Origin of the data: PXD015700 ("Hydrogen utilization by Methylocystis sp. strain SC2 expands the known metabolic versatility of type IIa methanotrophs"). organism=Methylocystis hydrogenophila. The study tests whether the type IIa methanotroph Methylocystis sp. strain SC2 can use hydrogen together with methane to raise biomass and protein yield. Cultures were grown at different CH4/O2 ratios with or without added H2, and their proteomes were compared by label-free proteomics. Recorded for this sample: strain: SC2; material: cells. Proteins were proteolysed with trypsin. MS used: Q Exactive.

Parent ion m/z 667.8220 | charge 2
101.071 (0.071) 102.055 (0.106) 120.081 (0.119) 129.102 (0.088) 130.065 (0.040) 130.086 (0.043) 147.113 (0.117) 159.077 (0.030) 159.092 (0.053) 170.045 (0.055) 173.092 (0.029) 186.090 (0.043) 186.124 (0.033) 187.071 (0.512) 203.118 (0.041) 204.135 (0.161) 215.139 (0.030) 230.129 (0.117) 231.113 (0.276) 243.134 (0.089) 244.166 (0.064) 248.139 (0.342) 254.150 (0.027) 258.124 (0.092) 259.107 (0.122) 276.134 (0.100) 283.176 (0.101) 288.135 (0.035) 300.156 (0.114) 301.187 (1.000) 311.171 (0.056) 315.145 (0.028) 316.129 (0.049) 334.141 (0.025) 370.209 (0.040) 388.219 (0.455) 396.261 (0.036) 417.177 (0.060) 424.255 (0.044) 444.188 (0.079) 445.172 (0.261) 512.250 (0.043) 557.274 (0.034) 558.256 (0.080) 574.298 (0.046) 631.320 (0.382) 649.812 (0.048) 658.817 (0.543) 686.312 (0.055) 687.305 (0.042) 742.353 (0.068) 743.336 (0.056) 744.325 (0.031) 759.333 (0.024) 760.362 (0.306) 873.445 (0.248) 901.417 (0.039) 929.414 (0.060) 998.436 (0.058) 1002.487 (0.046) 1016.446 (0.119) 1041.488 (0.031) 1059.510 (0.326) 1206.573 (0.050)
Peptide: QFGELEGWSPGK
Confidence: confident, 99%
Mods: none; Molecular formula: C61H87N15O19; Theoretical neutral mass: 1333.6303 Da; Matched intensity: 85%; Order not shown by the fragments: none
Ion assignments:
101.071: a1
102.055: immonium E
120.081: immonium F
129.102: y1-H2O
130.086: y1-NH3
147.113: y1
159.077: int(GE-CO)
159.092: immonium W
186.124: y2-H2O
187.071: int(GE)
204.135: y2
215.139: int(EL-CO)
243.134: int(EL)
248.139: a2
258.124: b2-H2O
259.107: b2-NH3
276.134: b2
283.176: y3-H2O
300.156: int(GEL)
301.187: y3
315.145: b3-H2O
316.129: b3-NH3
334.141: int(FGE)
370.209: y4-H2O
388.219: y4
444.188: b4-H2O
445.172: b4-NH3
557.274: b5-H2O
558.256: b5-NH3
574.298: y5
631.320: y6
658.817: p-H2O^2
686.312: b6-H2O
687.305: b6-NH3
742.353: y7-H2O
743.336: b7-H2O
744.325: b7-NH3
760.362: y7
873.445: y8
929.414: b8-H2O
1002.487: y9
1016.446: b9-H2O
1059.510: y10
1206.573: y11